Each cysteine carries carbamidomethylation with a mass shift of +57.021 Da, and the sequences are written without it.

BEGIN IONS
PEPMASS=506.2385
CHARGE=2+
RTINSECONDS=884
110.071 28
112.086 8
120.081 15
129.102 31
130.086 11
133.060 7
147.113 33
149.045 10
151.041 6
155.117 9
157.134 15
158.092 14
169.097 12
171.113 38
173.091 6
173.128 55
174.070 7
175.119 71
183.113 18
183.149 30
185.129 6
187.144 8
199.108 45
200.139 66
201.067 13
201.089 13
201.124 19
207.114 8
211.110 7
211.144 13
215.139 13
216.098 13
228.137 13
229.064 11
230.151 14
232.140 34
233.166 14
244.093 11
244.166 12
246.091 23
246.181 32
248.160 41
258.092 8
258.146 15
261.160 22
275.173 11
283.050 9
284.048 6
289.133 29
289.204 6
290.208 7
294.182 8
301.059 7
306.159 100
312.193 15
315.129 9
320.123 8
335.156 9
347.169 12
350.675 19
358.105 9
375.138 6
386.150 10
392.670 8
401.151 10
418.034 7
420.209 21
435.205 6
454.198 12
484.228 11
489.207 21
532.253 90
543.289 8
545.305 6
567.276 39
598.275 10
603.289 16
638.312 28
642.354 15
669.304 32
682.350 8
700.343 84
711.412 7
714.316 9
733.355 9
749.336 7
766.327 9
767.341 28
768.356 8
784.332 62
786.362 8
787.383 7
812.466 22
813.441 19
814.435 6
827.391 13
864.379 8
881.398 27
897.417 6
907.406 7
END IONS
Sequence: NLDANHDGR (confidence 90%)
Modifications: none
Molecular formula: C39H62N16O16
Theoretical neutral mass: 1010.4530 Da
Precursor error: +9.4 ppm
Matched intensity: 21%
Protein: Protein S100-A16 (S100A16, Q0VCM0)
Location: 65-73
Residues whose order the peaks leave open: none
Explained peaks:
ion	m/z
immonium H	110.071
immonium R-NH3	112.086
y1-NH3	158.092
y1	175.119
a2	200.139
b2-NH3	211.110
b2	228.137
y2	232.140
y6^2	335.156
y3	347.169
y7^2	392.670
y4	484.228
y5	598.275
y6	669.304
y7-H2O	766.327
y7	784.332
y8	897.417

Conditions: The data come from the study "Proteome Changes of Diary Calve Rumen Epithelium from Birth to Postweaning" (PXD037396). Sample species: Bos taurus. Sample conditions: strain: Holstein; material: rumen epithelium. Digestion was done with trypsin. Acquisition details: instrument Q Exactive HF, fragmentation HCD.